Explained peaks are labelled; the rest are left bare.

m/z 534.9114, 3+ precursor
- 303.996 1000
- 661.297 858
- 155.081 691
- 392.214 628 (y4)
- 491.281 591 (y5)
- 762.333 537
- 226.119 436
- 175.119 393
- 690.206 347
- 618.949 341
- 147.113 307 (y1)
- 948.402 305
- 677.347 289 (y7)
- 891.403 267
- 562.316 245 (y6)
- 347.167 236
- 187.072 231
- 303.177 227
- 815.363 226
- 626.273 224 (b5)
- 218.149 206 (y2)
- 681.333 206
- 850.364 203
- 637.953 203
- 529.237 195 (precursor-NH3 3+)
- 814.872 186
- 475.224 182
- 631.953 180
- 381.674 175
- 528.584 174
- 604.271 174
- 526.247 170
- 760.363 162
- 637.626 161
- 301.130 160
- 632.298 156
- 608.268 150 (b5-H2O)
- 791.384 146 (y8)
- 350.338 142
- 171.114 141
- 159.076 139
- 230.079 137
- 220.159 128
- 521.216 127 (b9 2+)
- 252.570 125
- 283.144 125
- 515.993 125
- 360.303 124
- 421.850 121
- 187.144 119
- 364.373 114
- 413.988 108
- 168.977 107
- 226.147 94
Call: LC[+57.0215]HSQGENDAVSSAK - 0.99
Modified residues: carbamidomethylation on C2; Calculated mass: 1601.7104 Da; Protein: Chromosome 20 C5orf22 homolog (C20H5orf22, A0AAA9T723); Protein positions: 164-178; Precursor neutral mass: 1601.712 Da; Order taken from the database: L1-Q5, G6-E7

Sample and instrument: The origin of the sample is Bos taurus. Conditions of this sample: material: testes parenchyma. Peptides were generated by digestion with trypsin. The mass spectrometer used was Q Exactive, with HCD as the fragmentation method.